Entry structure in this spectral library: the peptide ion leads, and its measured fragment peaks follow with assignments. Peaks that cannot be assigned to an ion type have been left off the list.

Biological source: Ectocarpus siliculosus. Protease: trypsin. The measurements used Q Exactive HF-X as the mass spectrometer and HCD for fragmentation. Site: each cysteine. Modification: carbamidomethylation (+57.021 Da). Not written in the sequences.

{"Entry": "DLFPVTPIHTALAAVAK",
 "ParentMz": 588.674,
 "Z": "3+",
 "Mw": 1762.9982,
 "peaks": {"129.102": [16, "y1-H2O"],"130.086": [6, "y1-NH3"],"147.113": [17, "y1"],"201.123": [100, "a2"],"218.150": [16, "y2"],"229.118": [48, "b2"],"298.176": [19, "internal PVT"],"441.265": [11, "y9 2+"],"463.613": [14, "y14 3+"],"537.321": [8, "y11-H2O 2+"],"546.332": [19, "y11 2+"],"596.856": [29, "y12 2+"],"643.420": [6, "y7"],"694.915": [25, "y14 2+"],"881.526": [9, "y9"],"1091.657": [17, "y11"],"1192.696": [5, "y12"]}}
Reliability: confident

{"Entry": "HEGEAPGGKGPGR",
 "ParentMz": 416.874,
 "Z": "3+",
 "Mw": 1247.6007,
 "peaks": {"102.056": [3, "E immonium"],"110.072": [17, "H immonium"],"112.088": [4, "R-NH3 immonium"],"157.109": [3, "y1-H2O"],"158.093": [26, "y1-NH3"],"175.120": [100, "y1"],"239.115": [4, "a2"],"267.111": [5, "b2"],"316.115": [2, "internal EGE"],"329.190": [2, "y3"],"363.207": [12, "y8 2+"],"386.216": [11, "y4"],"398.726": [2, "y9 2+"],"453.172": [2, "b4"],"524.212": [6, "b5"],"571.332": [3, "y6"],"628.354": [6, "y7"],"725.407": [7, "y8"]}}
Reliability: confident